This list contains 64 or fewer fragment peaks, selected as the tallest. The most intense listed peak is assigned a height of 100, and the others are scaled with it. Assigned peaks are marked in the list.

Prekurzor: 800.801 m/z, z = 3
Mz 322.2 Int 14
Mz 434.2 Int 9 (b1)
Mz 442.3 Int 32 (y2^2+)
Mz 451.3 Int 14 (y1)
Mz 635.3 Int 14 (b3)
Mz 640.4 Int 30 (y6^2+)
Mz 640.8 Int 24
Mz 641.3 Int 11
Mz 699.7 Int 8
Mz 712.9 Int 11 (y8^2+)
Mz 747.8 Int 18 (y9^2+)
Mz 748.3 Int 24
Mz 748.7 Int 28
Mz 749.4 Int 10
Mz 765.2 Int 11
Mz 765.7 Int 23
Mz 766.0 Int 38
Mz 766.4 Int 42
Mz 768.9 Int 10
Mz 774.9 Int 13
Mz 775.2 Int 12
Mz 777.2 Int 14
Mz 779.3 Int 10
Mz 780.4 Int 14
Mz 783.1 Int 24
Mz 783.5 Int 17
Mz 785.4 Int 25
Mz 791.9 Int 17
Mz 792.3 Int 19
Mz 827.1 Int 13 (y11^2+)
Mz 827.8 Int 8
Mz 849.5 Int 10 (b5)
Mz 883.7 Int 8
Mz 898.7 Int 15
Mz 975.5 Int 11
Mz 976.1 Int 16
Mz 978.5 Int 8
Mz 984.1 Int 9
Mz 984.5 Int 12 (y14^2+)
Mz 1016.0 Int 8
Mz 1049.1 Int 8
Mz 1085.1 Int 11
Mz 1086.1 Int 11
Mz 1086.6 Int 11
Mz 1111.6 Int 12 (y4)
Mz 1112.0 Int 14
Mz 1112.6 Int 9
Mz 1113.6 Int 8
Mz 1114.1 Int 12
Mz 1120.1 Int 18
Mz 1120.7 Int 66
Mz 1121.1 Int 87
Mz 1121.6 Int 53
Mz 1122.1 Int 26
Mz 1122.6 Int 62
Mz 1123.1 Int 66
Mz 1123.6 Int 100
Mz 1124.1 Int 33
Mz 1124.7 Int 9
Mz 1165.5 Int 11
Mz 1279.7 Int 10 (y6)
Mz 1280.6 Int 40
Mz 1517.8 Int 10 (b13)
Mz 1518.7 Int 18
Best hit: [TMTpro]-ESNITGAGSPALDK[TMTpro]K[TMTpro]
Confidence in the match: 0.99
Not ruled out: n/a
Calculated mass: 2399.3842 Da
Matched intensity: 14%
Bond coverage: 10 of 14
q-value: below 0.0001
Protein match: Oligopeptide ABC transporter, periplasmic oligopeptide-binding protein OppA (KY5_0067, A0A291Q0Q4)
Protein positions: 480-494
Taxon: Streptomyces formicae

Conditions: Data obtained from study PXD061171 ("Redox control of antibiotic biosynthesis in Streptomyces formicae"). The sample was prepared from Streptomyces formicae. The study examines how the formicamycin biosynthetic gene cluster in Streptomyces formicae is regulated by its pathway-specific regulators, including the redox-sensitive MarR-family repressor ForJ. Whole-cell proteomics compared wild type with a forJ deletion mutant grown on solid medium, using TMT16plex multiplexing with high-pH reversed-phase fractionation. Digestion enzyme: trypsin. Acquisition details: instrument Orbitrap Eclipse, fragmentation CID. The fragment scans are low resolution (about ±0.5 m/z).